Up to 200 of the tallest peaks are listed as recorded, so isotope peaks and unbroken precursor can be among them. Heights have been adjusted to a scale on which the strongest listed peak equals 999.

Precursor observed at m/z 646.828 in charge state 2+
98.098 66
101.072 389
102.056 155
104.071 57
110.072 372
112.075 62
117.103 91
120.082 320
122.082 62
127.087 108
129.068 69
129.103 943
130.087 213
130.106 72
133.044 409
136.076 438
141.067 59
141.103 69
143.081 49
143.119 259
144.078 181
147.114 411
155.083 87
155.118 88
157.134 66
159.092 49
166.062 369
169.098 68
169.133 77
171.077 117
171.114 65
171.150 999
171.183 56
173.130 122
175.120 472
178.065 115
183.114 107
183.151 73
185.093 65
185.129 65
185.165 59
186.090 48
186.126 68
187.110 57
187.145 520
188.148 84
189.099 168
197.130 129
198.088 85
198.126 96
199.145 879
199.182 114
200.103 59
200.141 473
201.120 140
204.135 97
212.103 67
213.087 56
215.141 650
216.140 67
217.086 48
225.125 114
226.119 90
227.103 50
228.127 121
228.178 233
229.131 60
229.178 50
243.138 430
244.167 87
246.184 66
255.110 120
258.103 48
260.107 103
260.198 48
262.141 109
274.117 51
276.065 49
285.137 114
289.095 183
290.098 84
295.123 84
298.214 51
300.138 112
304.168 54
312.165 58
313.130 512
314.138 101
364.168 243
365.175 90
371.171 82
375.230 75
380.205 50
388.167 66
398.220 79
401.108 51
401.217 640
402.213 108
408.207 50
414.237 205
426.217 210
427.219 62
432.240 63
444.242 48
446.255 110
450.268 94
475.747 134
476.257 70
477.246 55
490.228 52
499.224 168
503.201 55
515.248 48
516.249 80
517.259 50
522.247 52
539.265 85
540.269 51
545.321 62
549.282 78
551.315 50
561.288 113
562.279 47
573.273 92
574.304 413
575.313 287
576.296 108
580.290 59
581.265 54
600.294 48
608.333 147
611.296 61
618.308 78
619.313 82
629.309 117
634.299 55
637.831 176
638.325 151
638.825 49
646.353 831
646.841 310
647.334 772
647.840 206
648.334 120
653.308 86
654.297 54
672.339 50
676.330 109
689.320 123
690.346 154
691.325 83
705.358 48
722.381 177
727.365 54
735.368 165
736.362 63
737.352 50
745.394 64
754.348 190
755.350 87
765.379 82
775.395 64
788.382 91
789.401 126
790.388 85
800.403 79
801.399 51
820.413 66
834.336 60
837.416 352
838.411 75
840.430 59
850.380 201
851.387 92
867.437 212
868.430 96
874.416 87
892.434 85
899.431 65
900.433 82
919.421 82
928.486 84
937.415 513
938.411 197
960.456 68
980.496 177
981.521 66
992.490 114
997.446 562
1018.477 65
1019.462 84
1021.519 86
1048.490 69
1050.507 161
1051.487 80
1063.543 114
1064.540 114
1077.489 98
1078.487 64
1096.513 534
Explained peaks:
ion	m/z
E immonium	102.056
H immonium	110.072
F immonium	120.082
b1	166.062
y1	175.120
a2	285.137
b2-H2O	295.123
y2	304.168
b2	313.130
b6-H2O²⁺	380.205
a3	398.220
y3	401.217
b3-H2O	408.207
b3	426.217
b3 isotope	427.219
y4-NH3	499.224
y4	516.249
precursor-H2O²⁺	637.831
y5	653.308
y6	754.348
y6 isotope	755.350
y7	867.437
b7-H2O	874.416
b7	892.434
Putative peptide: [Formyl]-HFILTHDPER (prob. 80%)
Neutral mass: 1291.641 Da

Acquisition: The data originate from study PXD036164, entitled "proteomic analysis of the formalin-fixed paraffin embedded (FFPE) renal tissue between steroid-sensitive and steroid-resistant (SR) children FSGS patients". Derived from Homo sapiens. The sample: material: kidney biopsy, formalin-fixed paraffin-embedded; clinical group: focal segmental glomerulosclerosis (children). The proteins underwent trypsin digestion. Note that the data were acquired on Q Exactive HF with HCD fragmentation.